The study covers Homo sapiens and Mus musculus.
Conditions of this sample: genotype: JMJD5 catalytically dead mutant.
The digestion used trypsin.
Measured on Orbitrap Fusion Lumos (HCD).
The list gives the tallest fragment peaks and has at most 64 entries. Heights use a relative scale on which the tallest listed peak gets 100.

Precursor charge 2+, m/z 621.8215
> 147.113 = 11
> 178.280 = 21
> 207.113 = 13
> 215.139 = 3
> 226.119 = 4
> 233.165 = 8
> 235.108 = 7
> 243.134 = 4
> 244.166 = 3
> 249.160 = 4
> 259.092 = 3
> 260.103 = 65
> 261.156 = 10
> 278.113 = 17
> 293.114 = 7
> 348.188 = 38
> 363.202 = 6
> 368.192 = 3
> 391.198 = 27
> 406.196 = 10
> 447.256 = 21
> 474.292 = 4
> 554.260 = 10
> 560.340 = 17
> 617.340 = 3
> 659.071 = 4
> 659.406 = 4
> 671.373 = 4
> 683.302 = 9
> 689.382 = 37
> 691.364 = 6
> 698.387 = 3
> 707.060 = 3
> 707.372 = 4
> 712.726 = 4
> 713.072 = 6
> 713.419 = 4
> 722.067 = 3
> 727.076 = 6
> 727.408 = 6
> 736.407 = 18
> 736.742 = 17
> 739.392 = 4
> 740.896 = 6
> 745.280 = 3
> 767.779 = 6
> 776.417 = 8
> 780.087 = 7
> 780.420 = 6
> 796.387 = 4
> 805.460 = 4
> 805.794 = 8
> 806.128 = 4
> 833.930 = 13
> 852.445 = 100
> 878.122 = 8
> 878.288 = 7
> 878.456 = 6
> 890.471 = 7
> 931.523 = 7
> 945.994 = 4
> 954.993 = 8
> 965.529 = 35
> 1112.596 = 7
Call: (+43.01)-SFLYEIVSNK
Probability: 0.90
Mods: carbamylation on the N-terminus; Elemental formula: C57H87N13O18; Theoretical neutral mass: 1241.6292 Da; Error: -0.6 ppm; Matched intensity: 61%; Bonds covered: 9 of 9; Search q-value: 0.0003
Identified fragments: y1+ at 147.113, y2+ at 261.156, y3+ at 348.188, y4+ at 447.256, y5+ at 560.340, y6+ at 689.382, y7+ at 852.445, y8+ at 965.529, y9+ at 1112.596, b2+ at 278.113, b3+ at 391.198, b4+ at 554.260, b5+ at 683.302, b6+ at 796.387, y6-H2O+ at 671.373, b2-H2O+ at 260.103, a3+ at 363.202, int EI-CO at 215.139, int EI at 243.134, int YE at 293.114, int LYE at 406.196